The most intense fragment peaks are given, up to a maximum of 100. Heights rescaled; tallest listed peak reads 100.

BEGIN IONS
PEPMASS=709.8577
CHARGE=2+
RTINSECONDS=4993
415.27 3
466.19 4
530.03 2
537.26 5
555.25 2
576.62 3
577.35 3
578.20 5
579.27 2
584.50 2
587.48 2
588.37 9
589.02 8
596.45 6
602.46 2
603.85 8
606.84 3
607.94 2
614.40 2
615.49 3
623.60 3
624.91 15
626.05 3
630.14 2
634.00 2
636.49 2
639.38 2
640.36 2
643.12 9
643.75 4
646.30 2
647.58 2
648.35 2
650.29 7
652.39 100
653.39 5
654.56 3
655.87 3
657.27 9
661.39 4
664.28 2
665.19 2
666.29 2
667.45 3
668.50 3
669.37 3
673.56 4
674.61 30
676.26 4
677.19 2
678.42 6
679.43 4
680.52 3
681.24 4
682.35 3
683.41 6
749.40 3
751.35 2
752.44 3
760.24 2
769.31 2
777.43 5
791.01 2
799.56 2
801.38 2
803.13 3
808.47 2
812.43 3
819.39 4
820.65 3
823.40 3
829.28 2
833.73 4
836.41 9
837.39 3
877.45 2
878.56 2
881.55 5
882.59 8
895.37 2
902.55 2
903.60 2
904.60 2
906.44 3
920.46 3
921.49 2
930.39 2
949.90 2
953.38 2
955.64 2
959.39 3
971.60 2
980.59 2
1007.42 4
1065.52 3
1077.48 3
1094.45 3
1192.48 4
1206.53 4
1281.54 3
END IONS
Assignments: 466.19 y4, 537.26 y5, 650.29 y6, 749.40 y7, 836.41 y8, 652.39 y12²⁺, 769.31 b7, 882.59 b8, 953.38 b9, 819.39 y8-NH3, 751.35 b7-H2O, 837.39 y8 M+1
Hits:
1) DPPSWSVLAGHSR(+10.01) - near certain
Formula: C56[13C]6H93N15[15N]4O19 | Calculated monoisotopic mass: 1417.6978 Da | Mass error: +2.2 ppm | Backbone bonds with an ion: 6 of 12 | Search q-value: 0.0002 | Source protein: Talin-1 (TLN1, Q9Y490) | Species: Homo sapiens | Order not fixed by the main ion series: P2-W5, G10-R13

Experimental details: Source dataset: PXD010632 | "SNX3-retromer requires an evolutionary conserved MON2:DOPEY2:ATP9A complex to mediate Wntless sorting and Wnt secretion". The biological source of the sample is Homo sapiens. The study identifies interaction partners of the retromer-associated sorting nexin SNX3 in human cells to understand how SNX3-retromer sorts the Wnt chaperone Wntless. GFP, GFP-SNX3 and GFP-SNX12 expressing RPE-1 cells were SILAC-labelled, immunoisolated with GFP traps, pooled and analysed together in one multiplexed LC-MS/MS dataset. Sample conditions: strain: RPE-1; material: cell lysate; extract: GFP nanotrap immunoprecipitation; silac channels: GFP (light), GFP-SNX3 (medium), GFP-SNX12 (heavy). Digestion of the proteins employed trypsin. Mass spectrometer LTQ Orbitrap Velos, fragmentation CID. Fragment masses are of low resolution, good to about 0.5 m/z.